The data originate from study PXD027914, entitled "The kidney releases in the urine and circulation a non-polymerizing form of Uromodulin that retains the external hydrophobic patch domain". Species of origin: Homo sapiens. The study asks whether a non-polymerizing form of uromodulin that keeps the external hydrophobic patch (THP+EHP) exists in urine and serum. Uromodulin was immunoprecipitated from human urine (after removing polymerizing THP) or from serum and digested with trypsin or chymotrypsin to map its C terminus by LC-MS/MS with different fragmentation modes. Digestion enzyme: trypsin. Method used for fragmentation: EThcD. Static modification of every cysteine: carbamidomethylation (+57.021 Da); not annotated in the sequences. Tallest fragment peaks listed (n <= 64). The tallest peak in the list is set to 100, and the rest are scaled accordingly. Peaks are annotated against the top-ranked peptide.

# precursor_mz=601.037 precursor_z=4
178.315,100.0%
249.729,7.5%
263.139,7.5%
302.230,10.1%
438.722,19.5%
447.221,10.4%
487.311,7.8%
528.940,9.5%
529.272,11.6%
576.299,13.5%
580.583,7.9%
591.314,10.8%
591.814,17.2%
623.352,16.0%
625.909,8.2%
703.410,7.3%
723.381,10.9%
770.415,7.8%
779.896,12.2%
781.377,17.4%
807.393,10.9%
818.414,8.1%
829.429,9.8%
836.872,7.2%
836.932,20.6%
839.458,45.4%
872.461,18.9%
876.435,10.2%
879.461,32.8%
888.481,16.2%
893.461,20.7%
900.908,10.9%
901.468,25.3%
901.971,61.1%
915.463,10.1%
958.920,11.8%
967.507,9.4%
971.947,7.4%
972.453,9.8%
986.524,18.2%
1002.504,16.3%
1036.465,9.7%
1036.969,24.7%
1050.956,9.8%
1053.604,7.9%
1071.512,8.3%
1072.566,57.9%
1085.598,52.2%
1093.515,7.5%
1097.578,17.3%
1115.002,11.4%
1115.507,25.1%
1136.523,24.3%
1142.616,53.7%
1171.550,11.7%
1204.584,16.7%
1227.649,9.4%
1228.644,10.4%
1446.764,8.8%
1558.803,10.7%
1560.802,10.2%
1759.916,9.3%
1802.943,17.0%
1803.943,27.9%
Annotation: c2 = 302.230; c4 = 487.311; c7 = 818.414; z16++ = 900.908; y8-H2O = 901.468; c17++ = 971.947; c17++ 13C = 972.453; z9 = 1002.504; c18++ = 1036.465; z19++ = 1050.956; z20++ = 1115.002; z20++ 13C = 1115.507; c20++ = 1136.523; z11 = 1204.584
Assignment: RKANDESNEHSDVIDSQELSK (90%)
Mods: none
Matched intensity: 17%
Bond coverage: 10 of 20
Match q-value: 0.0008
Stretches of unproven order: A3-N4, E6-S7, N8-H10, S11-D12, V13-Q17, L19-S20